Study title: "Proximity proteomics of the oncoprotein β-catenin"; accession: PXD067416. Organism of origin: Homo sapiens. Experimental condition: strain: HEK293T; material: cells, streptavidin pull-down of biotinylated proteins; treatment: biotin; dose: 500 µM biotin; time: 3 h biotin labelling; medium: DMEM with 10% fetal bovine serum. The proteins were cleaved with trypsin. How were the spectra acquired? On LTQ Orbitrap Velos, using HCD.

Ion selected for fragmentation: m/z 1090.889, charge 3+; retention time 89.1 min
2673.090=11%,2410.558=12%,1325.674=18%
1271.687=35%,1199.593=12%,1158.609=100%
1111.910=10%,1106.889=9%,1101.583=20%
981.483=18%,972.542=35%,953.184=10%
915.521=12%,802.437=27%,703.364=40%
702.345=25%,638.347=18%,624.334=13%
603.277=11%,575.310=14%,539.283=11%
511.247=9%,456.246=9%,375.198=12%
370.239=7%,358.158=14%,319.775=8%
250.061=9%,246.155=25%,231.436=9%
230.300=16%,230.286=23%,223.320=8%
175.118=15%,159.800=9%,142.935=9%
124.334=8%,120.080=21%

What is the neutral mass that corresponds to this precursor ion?
Mass (neutral) 3269.645 Da, computed as (m/z − 1.00728) × 3.

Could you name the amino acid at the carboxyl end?
Arginine, written R.

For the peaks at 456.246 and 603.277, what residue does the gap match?
It works out to 147.031, which fits methionine (M) with oxidation (residue mass 147.035).

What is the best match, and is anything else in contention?
GGELVM(ox)VPNVEAILEDFAVLGEGLVQTVEAR
Posterior probability: 99%

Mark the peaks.
immonium F (120.080) | y(1) (175.118) | y(2) (246.155) | int LED (358.158) | y(3) (375.198) | b(5) (456.246) | int PNVEA (511.247) | b(6)-CH4SO (539.283) | y(5) (575.310) | b(6) (603.277) | int PNVEAI (624.334) | b(7)-CH4SO (638.347) | b(7) (702.345) | y(6) (703.364) | y(7) (802.437) | y(8) (915.521) | y(9) (972.542) | y(10) (1101.583) | y(11) (1158.609) | y(12) (1271.687) | b(13) (1325.674)

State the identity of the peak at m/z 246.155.
Peak at m/z 246.155, assigned y(2): the last 2 residues (AR), charge 1+.

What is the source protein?
Nucleolar protein 6 (NOL6, Q9H6R4), residues 1110 to 1140.

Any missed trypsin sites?
None.

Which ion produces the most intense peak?
That's y(11) at m/z 1158.609, in other words the last 11 residues (GEGLVQTVEAR), charge 1+.